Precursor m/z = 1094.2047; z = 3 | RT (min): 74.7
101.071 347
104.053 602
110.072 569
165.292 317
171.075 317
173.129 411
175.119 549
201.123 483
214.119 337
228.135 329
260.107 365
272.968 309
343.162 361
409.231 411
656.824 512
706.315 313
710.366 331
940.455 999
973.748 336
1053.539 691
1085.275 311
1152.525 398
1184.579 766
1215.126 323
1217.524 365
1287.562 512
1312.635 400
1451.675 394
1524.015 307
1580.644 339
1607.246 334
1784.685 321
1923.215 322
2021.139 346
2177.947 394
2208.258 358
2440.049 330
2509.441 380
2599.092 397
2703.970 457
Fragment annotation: 175.12 (y1+); 409.23 (y3+); 1287.56 (y11+); 201.12 (b2+); 710.37 (b7+); 940.46 (b9+); 1053.54 (b10+); 1184.58 (b11+); 1312.64 (b12+); 656.82 (b12++); 1152.53 (y10-CH4SO+); 1451.68 (y13-CH4SO+); 173.13 (a2+); 228.14 (internal LN); 260.11 (internal MQ); 343.16 (internal NLD); 101.07 (immonium Q); 104.05 (immonium M); 110.07 (immonium H)
ID: SLIAGHMTEIMQLLNLDLADDSLM(ox)ETPHR (90%)
Mods: oxidation on M24
Monoisotopic mass: 3279.5938 Da
Precursor mass error: -0.5 ppm
Explained intensity: 57%
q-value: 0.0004
Order not fixed by the main ion series: S1-L2, I3-M7, T8-E9, L13-L18, A19-T26, P27-H28

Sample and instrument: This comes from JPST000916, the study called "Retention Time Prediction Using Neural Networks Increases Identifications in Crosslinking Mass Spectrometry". The sample analysed here came from Escherichia coli. Experimental condition: strain: K-12 BW25113; material: cell lysate (soluble high molecular weight proteome); treatment: crosslinked with disuccinimidyl suberate; extract: SEC fractions pooled, SCX and hSAX fractionation; fraction: SCX 18, hSAX 10. Proteins were proteolysed with trypsin. Acquisition instrument: Q Exactive.